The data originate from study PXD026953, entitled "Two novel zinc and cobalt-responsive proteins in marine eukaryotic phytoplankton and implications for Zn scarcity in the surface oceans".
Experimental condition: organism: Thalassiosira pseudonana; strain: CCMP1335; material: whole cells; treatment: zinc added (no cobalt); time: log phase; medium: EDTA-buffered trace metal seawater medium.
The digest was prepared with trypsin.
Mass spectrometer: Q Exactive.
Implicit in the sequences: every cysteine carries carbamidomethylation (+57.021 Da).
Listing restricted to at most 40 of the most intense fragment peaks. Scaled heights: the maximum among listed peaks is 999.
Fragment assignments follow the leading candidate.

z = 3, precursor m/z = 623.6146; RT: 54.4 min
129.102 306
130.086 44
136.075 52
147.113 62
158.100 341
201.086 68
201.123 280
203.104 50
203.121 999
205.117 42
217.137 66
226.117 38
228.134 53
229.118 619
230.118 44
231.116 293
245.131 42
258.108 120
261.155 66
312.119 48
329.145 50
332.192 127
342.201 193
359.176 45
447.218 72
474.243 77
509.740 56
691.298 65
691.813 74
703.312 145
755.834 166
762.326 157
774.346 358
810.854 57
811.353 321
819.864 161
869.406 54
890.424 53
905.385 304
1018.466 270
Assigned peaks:
y1-H2O: 129.102
y1-NH3: 130.086
immonium Y: 136.075
y1: 147.113
internal-EA: 201.086
a2: 203.121
internal-VQ: 228.134
b2: 231.116
internal-QE: 258.108
y2: 261.155
internal-QEA: 329.145
y3: 332.192
b3: 359.176
y4: 447.218
y6: 691.298
y13++: 755.834
y7: 762.326
y14-H2O++: 810.854
y14-NH3++: 811.353
y14++: 819.864
y15++: 869.406
y8: 890.424
Candidates, best first:
- MVQEAEQYKAEDDANK | 99%
PTMs: none | Molecular formula: C77H121N21O31S | Calculated mass: 1867.8258 Da | Mass error: -2.1 ppm | Matched intensity: 53% | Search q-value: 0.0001